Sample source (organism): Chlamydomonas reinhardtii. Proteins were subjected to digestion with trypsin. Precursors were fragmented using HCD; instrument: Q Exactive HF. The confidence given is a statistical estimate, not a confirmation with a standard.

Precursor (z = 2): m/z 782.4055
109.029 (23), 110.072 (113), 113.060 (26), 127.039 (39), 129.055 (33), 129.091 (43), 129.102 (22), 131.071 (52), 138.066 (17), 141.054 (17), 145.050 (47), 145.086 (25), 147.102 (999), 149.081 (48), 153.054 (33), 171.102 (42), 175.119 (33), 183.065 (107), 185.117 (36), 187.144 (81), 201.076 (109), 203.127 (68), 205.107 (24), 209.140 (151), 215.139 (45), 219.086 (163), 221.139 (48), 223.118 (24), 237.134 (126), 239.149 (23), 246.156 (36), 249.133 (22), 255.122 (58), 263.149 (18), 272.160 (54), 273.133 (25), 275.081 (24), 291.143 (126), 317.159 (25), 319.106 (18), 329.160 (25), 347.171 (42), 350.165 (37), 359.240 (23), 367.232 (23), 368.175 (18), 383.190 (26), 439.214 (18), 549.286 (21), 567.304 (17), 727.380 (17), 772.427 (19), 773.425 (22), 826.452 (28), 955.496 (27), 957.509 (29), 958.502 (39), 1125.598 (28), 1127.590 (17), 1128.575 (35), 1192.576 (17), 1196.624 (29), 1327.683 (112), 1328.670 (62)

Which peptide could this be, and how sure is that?
HVMAGLEVAAANQPR, 99%

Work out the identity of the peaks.
110.07 (immonium H), 175.12 (y1+), 209.14 (a2+), 237.13 (b2+), 350.17 (b3-H2O+), 368.18 (b3+), 439.21 (b4+), 727.38 (y7+), 826.45 (y8+), 955.50 (y9+), 1125.60 (y11+), 1196.62 (y12+), 1327.68 (y13+)

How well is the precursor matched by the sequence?
-1.5 ppm, based on a calculated m/z of 782.4066.

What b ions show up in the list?
b2, b3 and b4.

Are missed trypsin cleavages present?
No missed sites.